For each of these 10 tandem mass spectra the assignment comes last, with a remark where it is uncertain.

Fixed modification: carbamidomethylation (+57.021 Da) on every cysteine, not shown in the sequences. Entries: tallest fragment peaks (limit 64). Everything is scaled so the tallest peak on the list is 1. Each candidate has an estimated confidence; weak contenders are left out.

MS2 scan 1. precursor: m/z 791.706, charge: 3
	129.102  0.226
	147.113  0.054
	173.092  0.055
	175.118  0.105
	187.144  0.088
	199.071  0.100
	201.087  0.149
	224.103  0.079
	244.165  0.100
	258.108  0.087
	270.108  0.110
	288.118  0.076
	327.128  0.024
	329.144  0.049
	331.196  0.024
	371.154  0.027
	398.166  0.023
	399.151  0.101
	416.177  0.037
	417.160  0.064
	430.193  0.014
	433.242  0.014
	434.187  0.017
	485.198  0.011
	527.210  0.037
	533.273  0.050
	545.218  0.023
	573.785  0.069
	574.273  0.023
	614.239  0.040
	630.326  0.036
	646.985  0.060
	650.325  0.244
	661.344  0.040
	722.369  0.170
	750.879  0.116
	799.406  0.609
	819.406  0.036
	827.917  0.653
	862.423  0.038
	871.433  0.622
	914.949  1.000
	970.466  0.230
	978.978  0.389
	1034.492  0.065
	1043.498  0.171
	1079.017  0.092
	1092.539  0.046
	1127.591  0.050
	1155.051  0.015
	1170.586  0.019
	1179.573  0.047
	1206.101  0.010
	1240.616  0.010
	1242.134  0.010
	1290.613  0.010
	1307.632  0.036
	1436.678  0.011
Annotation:
173.09 → internal-AE-CO
175.12 → y1
199.07 → b2-H2O
201.09 → internal-AE
258.11 → internal-EQ
270.11 → b3-H2O
288.12 → b3
329.14 → internal-AEQ
399.15 → b4-H2O
416.18 → internal-SAEQ
417.16 → b4
527.21 → b5-H2O
545.22 → b5
573.79 → y9(2+)
614.24 → b6-H2O
630.33 → y10(2+)
650.33 → y5
722.37 → y12(2+)
750.88 → y13(2+)
799.41 → y14(2+)
819.41 → y15-NH3(2+)
827.92 → y15(2+)
862.42 → y16-H2O(2+)
871.43 → y16(2+)
914.95 → y17(2+)
970.47 → y18-NH3(2+)
978.98 → y18(2+)
1034.49 → y19-H2O(2+)
1043.50 → y19(2+)
1079.02 → y20(2+)
Match: ESAEQSSGPGPSLRPQN[Deamidated]STTWR (85%); or ESAEQSSGPGPSLRPQ[Deamidated]NSTTWR (10%)

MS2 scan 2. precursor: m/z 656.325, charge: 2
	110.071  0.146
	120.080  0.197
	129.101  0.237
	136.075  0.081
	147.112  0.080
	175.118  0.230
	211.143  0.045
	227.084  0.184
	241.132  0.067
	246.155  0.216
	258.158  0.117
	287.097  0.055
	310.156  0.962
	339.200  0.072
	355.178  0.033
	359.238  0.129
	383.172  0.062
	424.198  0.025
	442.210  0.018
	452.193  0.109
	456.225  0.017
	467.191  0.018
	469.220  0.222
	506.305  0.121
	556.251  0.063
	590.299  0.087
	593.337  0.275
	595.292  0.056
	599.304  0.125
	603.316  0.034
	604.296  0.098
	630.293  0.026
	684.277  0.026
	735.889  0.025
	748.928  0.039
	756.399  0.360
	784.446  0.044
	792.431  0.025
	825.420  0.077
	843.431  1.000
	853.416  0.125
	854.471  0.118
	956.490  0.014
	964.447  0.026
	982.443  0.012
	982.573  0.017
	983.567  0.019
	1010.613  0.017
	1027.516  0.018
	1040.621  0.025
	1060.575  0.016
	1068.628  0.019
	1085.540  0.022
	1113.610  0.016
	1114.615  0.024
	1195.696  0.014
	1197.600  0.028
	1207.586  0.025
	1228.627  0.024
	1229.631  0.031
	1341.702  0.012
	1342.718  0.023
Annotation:
120.08 → imm. F
136.08 → imm. Y
175.12 → y1
246.16 → y2
359.24 → y3
424.20 → internal-K[Biotin]S-H2O
442.21 → internal-K[Biotin]S
452.19 → b2-NH3
469.22 → b2
506.31 → y4
556.25 → b3
590.30 → y8-H2O(2+)
593.34 → y5
599.30 → y8(2+)
756.40 → y6
825.42 → y7-H2O
843.43 → y7
1197.60 → y8
Match: NK[Biotin]SYSFIAR (90%)

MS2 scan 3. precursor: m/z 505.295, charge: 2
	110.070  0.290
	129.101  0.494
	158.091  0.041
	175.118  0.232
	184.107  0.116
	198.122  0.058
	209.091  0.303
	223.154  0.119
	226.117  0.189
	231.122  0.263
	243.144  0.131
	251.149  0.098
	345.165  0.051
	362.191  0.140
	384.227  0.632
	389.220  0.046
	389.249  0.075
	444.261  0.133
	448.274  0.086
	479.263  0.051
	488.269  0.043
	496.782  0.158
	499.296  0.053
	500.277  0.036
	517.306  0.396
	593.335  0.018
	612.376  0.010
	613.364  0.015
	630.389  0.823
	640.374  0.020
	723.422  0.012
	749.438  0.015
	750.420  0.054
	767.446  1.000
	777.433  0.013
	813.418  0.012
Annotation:
110.07 → imm. H
158.09 → y1-NH3
175.12 → y1
223.15 → internal-HI-CO
226.12 → b2-NH3
243.14 → b2
251.15 → internal-HI
362.19 → b3-H2O
384.23 → y6(2+)
389.25 → y3
448.27 → y7(2+)
496.78 → p-NH3(2+)
499.30 → y4-H2O
500.28 → y4-NH3
517.31 → y4
612.38 → y5-H2O
613.36 → y5-NH3
630.39 → y5
749.44 → y6-H2O
750.42 → y6-NH3
767.45 → y6
Match: NKHIQTLR (99%)

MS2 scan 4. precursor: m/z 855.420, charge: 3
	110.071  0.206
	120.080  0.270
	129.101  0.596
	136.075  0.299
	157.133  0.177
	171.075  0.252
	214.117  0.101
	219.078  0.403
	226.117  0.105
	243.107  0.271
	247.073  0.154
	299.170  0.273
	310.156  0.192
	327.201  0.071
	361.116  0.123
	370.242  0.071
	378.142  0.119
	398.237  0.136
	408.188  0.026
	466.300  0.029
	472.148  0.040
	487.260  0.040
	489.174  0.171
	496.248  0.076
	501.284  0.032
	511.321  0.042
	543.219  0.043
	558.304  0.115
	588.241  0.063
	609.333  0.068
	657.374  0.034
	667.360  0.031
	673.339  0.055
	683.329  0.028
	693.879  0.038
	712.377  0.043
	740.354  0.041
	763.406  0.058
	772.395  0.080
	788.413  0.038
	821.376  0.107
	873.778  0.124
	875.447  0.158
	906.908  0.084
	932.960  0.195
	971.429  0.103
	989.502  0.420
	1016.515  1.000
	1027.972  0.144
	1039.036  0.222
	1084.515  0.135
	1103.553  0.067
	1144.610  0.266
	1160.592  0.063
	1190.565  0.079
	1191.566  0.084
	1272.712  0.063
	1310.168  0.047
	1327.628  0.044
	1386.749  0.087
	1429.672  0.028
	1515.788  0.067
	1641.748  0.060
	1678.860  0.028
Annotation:
110.07 → imm. H
129.10 → y1-H2O
157.13 → a2
299.17 → b3
370.24 → a4
398.24 → b4
501.28 → y2
511.32 → b5
558.30 → y3
657.37 → y4
788.41 → y5
1190.57 → y8
1191.57 → y8 isotope
1327.63 → y9
Match: AINVLLEGNPDTHSWEMVGK[Biotin]K (40%)

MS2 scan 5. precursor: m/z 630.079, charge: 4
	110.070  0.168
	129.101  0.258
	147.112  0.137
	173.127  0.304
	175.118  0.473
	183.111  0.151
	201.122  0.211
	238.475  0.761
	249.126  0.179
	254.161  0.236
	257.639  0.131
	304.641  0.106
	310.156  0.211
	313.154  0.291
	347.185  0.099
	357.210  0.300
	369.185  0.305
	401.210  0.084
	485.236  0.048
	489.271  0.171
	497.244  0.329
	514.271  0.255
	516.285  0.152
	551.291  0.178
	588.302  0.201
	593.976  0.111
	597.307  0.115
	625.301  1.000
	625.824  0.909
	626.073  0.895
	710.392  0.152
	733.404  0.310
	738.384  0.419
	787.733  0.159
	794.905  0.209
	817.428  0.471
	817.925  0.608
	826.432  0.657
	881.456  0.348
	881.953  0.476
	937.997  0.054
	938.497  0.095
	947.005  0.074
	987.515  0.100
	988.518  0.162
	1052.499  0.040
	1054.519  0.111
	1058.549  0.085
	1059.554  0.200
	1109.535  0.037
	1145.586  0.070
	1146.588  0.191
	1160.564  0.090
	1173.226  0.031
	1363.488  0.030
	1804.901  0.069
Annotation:
175.12 → y1
238.48 → y5(3+)
249.13 → b4(2+)
254.16 → b2
304.64 → b5-NH3(2+)
313.15 → b5(2+)
357.21 → y5(2+)
369.19 → b3
401.21 → y3
489.27 → y10(3+)
497.24 → b4
551.29 → y12(3+)
593.98 → y13(3+)
597.31 → a5
625.30 → b5
625.82 → p-NH3(4+)
626.07 → p-NH3(4+) isotope
710.39 → a6
733.40 → y10(2+)
738.38 → b6
787.73 → y18(3+)
817.43 → y12-H2O(2+)
817.93 → y12-NH3(2+)
826.43 → y12(2+)
881.46 → y13-H2O(2+)
881.95 → y13-NH3(2+)
938.00 → y14-H2O(2+)
938.50 → y14-NH3(2+)
947.01 → y14(2+)
1052.50 → b9
1109.54 → b10
1804.90 → b14
Match: RPDQQLQGEGK[Biotin]IIDRRPER (85%)

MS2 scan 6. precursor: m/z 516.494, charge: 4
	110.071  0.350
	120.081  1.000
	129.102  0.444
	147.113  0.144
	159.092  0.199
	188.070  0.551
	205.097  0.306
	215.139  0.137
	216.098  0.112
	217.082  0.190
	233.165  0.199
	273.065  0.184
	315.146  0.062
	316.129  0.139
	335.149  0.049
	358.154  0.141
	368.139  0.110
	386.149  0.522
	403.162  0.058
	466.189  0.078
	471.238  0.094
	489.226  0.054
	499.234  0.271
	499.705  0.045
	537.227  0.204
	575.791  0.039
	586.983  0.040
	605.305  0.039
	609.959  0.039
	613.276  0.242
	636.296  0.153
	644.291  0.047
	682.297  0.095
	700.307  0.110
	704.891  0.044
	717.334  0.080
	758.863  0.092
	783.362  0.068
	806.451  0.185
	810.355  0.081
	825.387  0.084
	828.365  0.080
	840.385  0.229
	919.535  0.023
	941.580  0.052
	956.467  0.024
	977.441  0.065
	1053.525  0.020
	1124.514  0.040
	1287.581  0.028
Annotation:
110.07 → imm. H
120.08 → imm. F
217.08 → b2
335.15 → y2
466.19 → y3
489.23 → y8(2+)
537.23 → y4
636.30 → y5
644.29 → y10(2+)
758.86 → y12(2+)
783.36 → y6
840.39 → y7
977.44 → y8
1124.51 → y9
1287.58 → y10
Match: TDESLTKYFHGFVAMCR isolated at M+1 (99%)

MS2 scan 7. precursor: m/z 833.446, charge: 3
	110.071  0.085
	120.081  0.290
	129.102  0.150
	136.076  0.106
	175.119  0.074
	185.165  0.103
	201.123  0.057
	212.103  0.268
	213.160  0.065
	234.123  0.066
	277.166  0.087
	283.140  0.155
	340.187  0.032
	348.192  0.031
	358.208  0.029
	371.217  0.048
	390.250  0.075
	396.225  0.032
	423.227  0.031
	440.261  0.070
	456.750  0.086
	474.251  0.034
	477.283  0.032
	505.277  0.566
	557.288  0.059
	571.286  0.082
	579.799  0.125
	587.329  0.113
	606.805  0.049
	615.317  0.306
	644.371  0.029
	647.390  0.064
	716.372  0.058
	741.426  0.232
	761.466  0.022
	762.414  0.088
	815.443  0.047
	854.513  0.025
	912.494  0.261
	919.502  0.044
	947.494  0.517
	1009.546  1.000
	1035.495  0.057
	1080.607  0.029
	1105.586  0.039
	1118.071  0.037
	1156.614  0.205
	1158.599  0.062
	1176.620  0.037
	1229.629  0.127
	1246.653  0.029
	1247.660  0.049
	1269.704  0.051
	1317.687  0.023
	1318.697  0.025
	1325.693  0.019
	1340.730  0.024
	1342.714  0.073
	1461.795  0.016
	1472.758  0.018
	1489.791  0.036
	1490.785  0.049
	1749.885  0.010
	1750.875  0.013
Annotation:
110.07 → imm. H
120.08 → imm. F
175.12 → y1
201.12 → internal-LS
212.10 → internal-NP
277.17 → b2
283.14 → internal-ANP
390.25 → b3
396.23 → internal-PNAL
423.23 → internal-PPVE
440.26 → y4
456.75 → y8(2+)
474.25 → b9(2+)
477.28 → b4
505.28 → y9(2+)
571.29 → b11-NH3(2+)
579.80 → b11(2+)
587.33 → y5
606.81 → b12-NH3(2+)
615.32 → b12(2+)
647.39 → b6
716.37 → y6
762.41 → b7
815.44 → y7
912.49 → y8
919.50 → a9
947.49 → b9
1009.55 → y9
1156.61 → y10
1158.60 → b11
1229.63 → b12
1269.70 → y11
1325.69 → b13-NH3
1340.73 → y12
1342.71 → b13
1472.76 → b14-NH3
1489.79 → b14
1490.79 → b14 isotope
Match: [Delta:H(2)C(2)]-LHLSGIDANPNALFPPVEFPAPR (80%)

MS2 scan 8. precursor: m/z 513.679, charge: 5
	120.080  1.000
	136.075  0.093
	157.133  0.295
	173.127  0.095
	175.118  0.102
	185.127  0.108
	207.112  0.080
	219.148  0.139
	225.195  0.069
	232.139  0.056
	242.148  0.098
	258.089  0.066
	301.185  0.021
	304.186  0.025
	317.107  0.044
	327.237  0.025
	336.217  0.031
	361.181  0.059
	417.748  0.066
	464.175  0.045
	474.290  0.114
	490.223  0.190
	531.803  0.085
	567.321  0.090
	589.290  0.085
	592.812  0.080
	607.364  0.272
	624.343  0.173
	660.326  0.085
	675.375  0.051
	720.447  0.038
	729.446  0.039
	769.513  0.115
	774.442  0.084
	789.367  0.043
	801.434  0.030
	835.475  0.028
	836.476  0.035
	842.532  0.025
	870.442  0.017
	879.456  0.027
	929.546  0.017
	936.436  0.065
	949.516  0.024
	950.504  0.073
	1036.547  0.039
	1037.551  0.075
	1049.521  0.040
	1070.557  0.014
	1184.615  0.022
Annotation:
120.08 → imm. F
136.08 → imm. Y
175.12 → y1
207.11 → a2
336.22 → y6(2+)
417.75 → y7(2+)
474.29 → y8(2+)
531.80 → y9(2+)
567.32 → y10(2+)
624.34 → y11(2+)
1070.56 → b10
Match: FSISAHGKELFVNADLYIVAGRR isolated at M+1 (90%)

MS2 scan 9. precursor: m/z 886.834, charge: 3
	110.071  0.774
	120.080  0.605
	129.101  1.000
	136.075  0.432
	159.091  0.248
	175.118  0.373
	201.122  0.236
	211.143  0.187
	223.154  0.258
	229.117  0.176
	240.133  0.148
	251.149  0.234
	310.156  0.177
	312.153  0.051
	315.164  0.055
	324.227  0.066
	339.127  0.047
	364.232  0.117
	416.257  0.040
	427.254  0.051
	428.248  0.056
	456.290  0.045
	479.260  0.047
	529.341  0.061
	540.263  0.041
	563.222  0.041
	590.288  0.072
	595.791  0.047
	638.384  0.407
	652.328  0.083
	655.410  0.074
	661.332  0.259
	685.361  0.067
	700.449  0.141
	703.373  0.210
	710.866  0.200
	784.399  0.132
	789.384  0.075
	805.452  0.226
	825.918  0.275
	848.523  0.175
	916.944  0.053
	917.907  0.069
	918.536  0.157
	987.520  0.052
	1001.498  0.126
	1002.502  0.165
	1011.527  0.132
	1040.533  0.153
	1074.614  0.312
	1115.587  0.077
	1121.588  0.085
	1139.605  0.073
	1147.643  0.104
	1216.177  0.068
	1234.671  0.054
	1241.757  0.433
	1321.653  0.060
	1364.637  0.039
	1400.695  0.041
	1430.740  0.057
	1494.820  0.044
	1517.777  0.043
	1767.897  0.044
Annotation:
110.07 → imm. H
120.08 → imm. F
136.08 → imm. Y
175.12 → y1
240.13 → b4(2+)
324.23 → internal-PLL
364.23 → b3
416.26 → y3
479.26 → b4
529.34 → y4
563.22 → internal-HDFY
789.38 → b6
805.45 → y6
918.54 → y7
1147.64 → y18(2+)
1216.18 → y19(2+)
1241.76 → y10
Match: ILHDFYIEKEKPLLIFEILQR isolated at M+1 (99%)

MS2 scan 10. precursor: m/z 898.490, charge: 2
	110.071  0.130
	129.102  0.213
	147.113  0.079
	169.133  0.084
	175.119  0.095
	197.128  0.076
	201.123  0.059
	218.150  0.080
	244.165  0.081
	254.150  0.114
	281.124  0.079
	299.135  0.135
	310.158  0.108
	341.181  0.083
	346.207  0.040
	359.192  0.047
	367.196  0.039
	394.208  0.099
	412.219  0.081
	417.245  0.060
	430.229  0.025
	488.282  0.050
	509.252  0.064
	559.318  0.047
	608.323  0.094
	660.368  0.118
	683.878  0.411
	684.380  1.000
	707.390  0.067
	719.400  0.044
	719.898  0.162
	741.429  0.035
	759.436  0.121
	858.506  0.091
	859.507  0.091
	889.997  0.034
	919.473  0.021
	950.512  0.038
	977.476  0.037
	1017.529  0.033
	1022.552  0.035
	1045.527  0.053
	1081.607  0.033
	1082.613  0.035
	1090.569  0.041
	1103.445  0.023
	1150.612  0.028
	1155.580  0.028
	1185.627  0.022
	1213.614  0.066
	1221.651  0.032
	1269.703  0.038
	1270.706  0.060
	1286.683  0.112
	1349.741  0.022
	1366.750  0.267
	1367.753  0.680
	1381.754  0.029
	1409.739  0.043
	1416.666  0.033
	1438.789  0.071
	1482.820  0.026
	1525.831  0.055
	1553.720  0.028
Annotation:
129.10 → y1-H2O
147.11 → y1
201.12 → y2-NH3
218.15 → y2
244.17 → a3
254.15 → b3-H2O
341.18 → b4-H2O
346.21 → y3
359.19 → b4
412.22 → b5-H2O
417.25 → y4
430.23 → b5
488.28 → y5
509.25 → internal-PGK[Biotin]
559.32 → y6
608.32 → internal-PGK[Biotin]V
660.37 → y7
683.88 → y12(2+)
707.39 → internal-PGK[Biotin]VV
719.40 → y13(2+)
741.43 → y8-H2O
759.44 → y8
858.51 → y9
859.51 → y9 isotope
1269.70 → y11
1366.75 → y12
Match: GTISAPGK[Biotin]VVTAAAQAK (90%)

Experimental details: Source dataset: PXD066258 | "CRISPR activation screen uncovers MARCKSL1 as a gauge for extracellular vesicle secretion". Biological source: Homo sapiens. The study asks how cells balance plasma membrane budding and late endosome fusion in extracellular vesicle release, following up a CRISPRa screen that identified MARCKSL1 as a regulator of CD63 surface display. These runs are gel bands from TurboID proximity biotinylation pull-downs used to find MARCKSL1 interaction partners in human cells. Proteins were proteolysed with trypsin. Fragmentation method: HCD.